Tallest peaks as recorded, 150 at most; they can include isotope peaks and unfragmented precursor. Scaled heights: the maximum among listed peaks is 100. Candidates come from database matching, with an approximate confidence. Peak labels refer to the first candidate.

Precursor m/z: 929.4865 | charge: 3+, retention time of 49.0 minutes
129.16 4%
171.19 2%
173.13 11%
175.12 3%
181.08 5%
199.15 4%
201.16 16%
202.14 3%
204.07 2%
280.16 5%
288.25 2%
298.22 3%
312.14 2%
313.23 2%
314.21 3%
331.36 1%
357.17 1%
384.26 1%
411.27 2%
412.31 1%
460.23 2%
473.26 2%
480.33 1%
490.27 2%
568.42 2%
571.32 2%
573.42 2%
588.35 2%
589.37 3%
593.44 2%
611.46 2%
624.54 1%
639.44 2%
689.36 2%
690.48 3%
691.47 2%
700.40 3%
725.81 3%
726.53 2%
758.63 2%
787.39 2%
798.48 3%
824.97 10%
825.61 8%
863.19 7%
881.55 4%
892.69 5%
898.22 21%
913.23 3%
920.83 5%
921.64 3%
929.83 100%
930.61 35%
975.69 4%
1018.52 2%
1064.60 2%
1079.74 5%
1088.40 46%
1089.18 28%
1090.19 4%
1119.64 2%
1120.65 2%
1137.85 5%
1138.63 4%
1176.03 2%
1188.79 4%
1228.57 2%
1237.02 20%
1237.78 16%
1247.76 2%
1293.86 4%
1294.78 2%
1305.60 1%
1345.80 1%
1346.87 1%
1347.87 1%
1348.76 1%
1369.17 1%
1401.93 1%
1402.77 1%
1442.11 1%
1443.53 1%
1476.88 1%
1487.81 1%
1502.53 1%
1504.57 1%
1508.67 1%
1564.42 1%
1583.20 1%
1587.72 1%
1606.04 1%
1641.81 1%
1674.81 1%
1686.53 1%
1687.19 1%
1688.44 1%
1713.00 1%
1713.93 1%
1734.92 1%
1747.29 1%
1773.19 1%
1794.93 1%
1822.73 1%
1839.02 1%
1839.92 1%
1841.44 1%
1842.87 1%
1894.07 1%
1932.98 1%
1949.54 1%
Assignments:
- y4+, 490.27
- y5+, 589.37
- y9+, 1018.52
- y10+, 1119.64
- y11+, 1247.76
- y11++, 624.54
- y12+, 1346.87
- y17++, 975.69
- y19++, 1088.40
- y20++, 1137.85
- y21++, 1188.79
- y22++, 1237.02
- y23++, 1293.86
- y23+++, 863.19
- b2+, 201.16
- b3+, 314.21
- b4+, 411.27
- b6+, 611.46
- y1-H2O+, 129.16
- y4-NH3+, 473.26
- y5-H2O+, 571.32
- y19-H2O++, 1079.74
- b6-H2O+, 593.44
- b15-H2O++, 825.61
- a2+, 173.13
- y12+ iso1, 1347.87
Shortlist:
  TVLPTVPESQ[Deamidated]EEEVKTSQLTVQQSK (prob. 0.55)
  TVLPTVPESQEEEVKTSQLTVQQSK isolated at M+1 (prob. 0.35)
From protein: Zinc finger CCCH domain-containing protein 11A (Zc3h11a, Q6NZF1)

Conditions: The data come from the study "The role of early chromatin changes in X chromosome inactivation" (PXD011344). Sample: Mus musculus. The protease used was trypsin. Acquisition: HCD on Orbitrap Fusion. Fragments were measured at unit resolution, so match them within 0.5 m/z.